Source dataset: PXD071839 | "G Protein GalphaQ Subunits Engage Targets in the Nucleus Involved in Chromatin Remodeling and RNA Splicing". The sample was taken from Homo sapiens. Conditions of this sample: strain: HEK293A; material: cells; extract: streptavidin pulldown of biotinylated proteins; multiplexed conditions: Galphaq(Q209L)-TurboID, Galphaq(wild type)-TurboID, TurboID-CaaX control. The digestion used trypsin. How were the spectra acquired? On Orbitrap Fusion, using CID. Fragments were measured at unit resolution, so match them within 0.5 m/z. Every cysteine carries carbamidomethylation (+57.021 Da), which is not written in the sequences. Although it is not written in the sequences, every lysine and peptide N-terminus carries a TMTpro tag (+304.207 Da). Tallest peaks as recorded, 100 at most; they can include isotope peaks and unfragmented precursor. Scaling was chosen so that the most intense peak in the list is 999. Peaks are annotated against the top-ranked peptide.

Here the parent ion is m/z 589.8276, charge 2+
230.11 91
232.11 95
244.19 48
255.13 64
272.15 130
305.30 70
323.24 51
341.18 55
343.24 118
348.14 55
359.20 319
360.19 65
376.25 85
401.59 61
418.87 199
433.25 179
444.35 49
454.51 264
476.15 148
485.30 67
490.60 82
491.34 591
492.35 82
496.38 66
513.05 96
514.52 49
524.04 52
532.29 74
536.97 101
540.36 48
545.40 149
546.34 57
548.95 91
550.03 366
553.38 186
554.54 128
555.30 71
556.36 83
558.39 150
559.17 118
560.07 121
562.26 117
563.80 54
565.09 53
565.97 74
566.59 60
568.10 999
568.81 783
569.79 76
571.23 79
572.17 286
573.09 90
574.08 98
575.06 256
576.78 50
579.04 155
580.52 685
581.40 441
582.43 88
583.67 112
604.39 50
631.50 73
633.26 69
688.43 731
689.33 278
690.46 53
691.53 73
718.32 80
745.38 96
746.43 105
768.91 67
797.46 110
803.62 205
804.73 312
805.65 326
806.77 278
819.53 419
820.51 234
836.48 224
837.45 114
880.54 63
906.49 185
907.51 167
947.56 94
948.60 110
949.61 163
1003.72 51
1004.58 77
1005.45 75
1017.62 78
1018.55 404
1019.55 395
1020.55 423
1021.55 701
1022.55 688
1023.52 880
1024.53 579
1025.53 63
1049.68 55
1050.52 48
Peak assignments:
232.11  y2 +GR
688.43  y6
803.62  y7 +D
376.25  b1 +A
491.34  b2 +D
604.39  b3 +I
718.32  b4 +N
819.53  b5 +T
947.56  b6 +Q
1004.58  b7 +G
343.24  y3-NH3
444.35  y4-NH3
580.52  prec-H2O²⁺
492.35  b2 M+1
689.33  y6 M+1
820.51  b5 M+1
Top candidate: ADINTQGR - 99%
Mods: only the fixed ones | Calculated mass: 1177.6376 Da | Precursor error: +2.6 ppm | Explained intensity: 21% | Cleavages seen: 7 of 7 | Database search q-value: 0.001